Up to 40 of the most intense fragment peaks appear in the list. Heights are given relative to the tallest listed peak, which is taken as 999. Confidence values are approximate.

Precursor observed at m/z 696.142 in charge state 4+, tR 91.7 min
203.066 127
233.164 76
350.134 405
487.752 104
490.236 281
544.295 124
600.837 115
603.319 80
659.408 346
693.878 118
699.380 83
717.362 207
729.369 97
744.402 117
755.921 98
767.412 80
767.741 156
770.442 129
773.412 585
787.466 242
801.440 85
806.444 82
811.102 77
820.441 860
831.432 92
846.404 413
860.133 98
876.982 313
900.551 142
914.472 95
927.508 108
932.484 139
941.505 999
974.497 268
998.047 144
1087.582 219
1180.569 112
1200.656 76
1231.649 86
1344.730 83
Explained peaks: b16^2 (941.505), b14^2 (820.441), y6 (659.408), b15^2 (876.982), y7 (787.466), b17^2 (998.047), y8 (900.551), y7-NH3 (770.442), b13^2 (755.921), b12^2 (699.380)
Call: SEITELRRNVQALEIELQSQLALK
Confidence: 0.90
Modified residues: none
Formula: C120H209N35O40
Calculated monoisotopic mass: 2780.5396 Da
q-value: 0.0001
Species: Homo sapiens
Precursor neutral mass: 2780.539 Da
Residues the ladder does not order: S1-A12, S19-K24

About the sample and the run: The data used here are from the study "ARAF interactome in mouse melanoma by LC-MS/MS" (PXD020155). Sampled organism(s): Mus musculus. Conditions of this sample: strain: NRAS-mutated mouse melanoma cells; material: cultured melanoma cells; medium: HAM F-12 with 10% fetal bovine serum; extract: anti-ARAF immunoprecipitation, on-bead tryptic digest. Proteins were digested with trypsin. Acquisition: HCD on Q Exactive HF-X.